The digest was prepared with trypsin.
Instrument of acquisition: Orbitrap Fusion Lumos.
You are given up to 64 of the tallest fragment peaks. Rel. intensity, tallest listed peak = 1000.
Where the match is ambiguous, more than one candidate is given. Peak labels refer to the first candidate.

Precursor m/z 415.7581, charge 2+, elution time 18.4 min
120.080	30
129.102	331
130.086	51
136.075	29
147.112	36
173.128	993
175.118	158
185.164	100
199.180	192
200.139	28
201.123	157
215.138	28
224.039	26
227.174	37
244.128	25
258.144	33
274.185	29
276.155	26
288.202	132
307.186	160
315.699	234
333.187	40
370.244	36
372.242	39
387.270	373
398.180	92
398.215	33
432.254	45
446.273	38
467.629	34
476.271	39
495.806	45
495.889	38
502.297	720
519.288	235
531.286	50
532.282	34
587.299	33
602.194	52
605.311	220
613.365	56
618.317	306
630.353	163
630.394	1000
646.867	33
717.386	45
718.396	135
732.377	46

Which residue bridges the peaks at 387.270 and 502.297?
The step is 115.027; aspartate (D) has residue mass 115.027 and matches it.

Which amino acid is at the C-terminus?
R, arginine.

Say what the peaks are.
175.118 [y1], 274.185 [y2], 387.270 [y3], 502.297 [y4], 630.394 [y5], 315.699 [y5^2+], 372.242 [y6^2+], 201.123 [b2], 370.244 [y3-NH3], 613.365 [y5-NH3], 307.186 [y5-NH3^2+], 173.128 [a2], 244.128 [internal KD]

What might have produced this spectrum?
SIKDIVR
ID confidence: 99%

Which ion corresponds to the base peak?
Ion y5 is the peak at m/z 630.394: the last 5 residues (KDIVR), charge 1+.

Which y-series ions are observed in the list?
y1, y2, y3, y4, y5 and y6.

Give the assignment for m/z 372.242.
Identity of m/z 372.242: y6^2+ - the last 6 residues (IKDIVR), charge 2+.